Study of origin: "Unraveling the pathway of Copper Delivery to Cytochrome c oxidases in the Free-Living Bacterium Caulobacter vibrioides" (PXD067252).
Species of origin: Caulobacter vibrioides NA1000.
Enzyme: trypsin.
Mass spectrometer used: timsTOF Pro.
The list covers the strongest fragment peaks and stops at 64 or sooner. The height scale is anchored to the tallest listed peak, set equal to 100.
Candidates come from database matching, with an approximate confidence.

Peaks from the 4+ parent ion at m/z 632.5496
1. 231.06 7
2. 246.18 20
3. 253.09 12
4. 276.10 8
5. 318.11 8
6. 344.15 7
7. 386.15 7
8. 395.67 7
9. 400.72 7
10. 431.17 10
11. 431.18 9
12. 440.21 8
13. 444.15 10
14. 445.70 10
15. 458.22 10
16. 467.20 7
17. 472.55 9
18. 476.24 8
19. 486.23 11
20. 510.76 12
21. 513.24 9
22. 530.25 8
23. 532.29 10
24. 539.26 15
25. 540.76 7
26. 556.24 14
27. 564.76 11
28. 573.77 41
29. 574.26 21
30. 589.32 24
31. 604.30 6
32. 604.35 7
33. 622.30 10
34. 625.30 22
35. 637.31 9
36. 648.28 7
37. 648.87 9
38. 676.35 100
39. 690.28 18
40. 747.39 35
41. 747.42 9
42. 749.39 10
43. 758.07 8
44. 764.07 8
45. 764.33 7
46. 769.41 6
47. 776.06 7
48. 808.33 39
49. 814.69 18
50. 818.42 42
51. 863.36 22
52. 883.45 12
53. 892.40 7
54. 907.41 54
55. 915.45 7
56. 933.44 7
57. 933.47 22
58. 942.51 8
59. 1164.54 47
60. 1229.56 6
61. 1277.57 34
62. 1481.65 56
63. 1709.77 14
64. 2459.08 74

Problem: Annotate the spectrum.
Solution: {"y2 +VK": 246.18, "y4 +DD": 476.24, "y5 +L": 589.32, "y6 +S": 676.35, "y7 +A": 747.39, "y8 +A": 818.42, "y9 +D": 933.44, "b2 +DH": 253.09, "b7": 808.33, "b8 +V": 907.41, "b9(2+) +I": 510.76, "b10(2+) +G": 539.26, "b11 +S": 1164.54, "b14 +MAD": 1481.65, "b16 +LD": 1709.77, "y4-H2O": 458.22, "y8-H2O(2+)": 400.72, "y9-H2O": 915.45, "b7-H2O(2+)": 395.67, "b10-H2O(2+)": 530.25, "b11-H2O(2+)": 573.77, "b12-H2O": 1277.57, "internal MAD": 318.11}

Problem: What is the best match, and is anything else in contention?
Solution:
- DHPYGHTVIGSMADLDAASLDDVK | 99%

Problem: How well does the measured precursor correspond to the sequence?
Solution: Theoretical m/z 632.5497; mass error -0.1 ppm.

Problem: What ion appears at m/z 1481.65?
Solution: m/z 1481.65: b14, the first 14 residues (DHPYGHTVIGSMAD), charge 1+.